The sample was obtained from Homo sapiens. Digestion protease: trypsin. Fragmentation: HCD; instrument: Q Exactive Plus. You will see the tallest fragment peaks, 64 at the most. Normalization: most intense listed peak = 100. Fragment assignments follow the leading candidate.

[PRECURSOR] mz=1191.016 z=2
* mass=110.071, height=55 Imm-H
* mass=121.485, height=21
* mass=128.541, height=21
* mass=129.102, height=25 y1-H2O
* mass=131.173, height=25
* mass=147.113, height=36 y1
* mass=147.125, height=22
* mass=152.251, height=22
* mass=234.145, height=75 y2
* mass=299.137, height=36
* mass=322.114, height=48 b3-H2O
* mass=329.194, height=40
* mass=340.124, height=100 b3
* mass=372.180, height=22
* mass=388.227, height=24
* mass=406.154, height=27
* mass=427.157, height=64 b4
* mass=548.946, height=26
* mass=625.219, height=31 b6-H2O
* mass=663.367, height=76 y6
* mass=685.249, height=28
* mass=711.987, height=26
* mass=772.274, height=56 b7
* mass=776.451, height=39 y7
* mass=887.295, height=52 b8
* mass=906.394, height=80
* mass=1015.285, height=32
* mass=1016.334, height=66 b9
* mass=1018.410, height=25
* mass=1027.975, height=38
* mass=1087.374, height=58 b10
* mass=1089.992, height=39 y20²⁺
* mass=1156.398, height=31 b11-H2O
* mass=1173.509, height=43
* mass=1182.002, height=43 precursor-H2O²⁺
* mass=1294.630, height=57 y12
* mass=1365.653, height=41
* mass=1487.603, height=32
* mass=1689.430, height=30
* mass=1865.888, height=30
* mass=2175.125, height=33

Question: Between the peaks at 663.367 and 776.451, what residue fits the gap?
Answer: Peak-to-peak difference 113.084; matches leucine or isoleucine (L/I), residue mass 113.084.

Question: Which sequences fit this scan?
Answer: DSHSSEEDEASSQTDLSQTISK (firm, 99%)

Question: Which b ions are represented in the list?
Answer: b3, b4, b7, b8, b9 and b10.

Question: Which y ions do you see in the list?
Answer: y1, y2, y6, y7, y12 and y20.

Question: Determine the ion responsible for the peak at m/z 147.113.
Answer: Peak m/z 147.113 -> y1: the last residue (K), charge 1+.

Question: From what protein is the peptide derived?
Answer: Torsin-1A-interacting protein 1 (TOR1AIP1, Q5JTV8), residues 153 to 174.